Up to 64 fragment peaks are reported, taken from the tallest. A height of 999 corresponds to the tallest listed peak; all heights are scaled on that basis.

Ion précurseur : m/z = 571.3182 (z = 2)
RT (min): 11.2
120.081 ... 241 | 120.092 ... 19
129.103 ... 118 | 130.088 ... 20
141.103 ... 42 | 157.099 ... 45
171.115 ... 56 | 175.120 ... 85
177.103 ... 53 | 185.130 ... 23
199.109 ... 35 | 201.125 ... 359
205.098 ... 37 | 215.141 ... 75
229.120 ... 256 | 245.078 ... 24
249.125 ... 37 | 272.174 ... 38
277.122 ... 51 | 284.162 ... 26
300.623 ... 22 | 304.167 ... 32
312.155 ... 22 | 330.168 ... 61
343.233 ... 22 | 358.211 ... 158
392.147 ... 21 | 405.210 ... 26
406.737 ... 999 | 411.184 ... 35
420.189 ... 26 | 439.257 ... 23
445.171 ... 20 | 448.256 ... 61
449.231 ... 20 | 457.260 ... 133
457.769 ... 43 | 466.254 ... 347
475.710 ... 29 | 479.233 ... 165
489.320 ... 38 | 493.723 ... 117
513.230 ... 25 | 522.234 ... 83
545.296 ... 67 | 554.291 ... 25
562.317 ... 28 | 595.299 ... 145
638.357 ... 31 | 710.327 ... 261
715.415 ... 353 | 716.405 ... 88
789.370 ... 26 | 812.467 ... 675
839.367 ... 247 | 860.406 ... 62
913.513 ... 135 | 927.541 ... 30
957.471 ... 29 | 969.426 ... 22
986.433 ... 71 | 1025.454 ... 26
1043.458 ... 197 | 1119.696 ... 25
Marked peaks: 175.120 = y1, 489.320 = y4, 715.415 = y6, 358.211 = y6^2, 812.467 = y7, 406.737 = y7^2, 913.513 = y8, 457.260 = y8^2, 229.120 = b2, 330.168 = b3, 448.256 = y8-H2O^2, 312.155 = b3-H2O, 201.125 = a2, 562.317 = p-H2O^2, 171.115 = internal-TP-CO, 199.109 = internal-TP, 215.141 = internal-IT, 638.357 = internal-PPESVK
Ranking:
- DITPPESVKR: high
Modified residues: none
Elemental formula: C49H84N14O17
Mass error: +7.0 ppm
Share of listed intensity explained: 53%
Bond coverage: 5 of 9
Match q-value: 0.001
Protein: Paraslipin (C3Y92_19245, A0A4P6HPM9)
Protein positions: 164-173
Residues whose order the peaks leave open: D1-I2, P5-E6, S7-K9
Another precursor seems to contribute: VGFEDEPGHR, charge 2, m/z 571.77; its peaks: 157.099 = b2, 304.167 = b3, 466.254 = y4, 595.299 = y5, 710.327 = y6, 839.367 = y7, 986.433 = y8, 1043.458 = y9

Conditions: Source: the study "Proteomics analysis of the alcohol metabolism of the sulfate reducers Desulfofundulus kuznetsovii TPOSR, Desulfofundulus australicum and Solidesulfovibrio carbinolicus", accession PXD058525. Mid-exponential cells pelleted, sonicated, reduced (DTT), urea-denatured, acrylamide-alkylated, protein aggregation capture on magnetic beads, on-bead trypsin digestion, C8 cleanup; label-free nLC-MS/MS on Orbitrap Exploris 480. The sample: material: cells; genotype: wild type; treatment: electron donor: ethanol; dose: 20 mM; medium: sulfate basal medium with cobalt and vitamin B12; time: mid-exponential phase. Protease used: trypsin. The measurements used Orbitrap Exploris 480 as the mass spectrometer and HCD for fragmentation.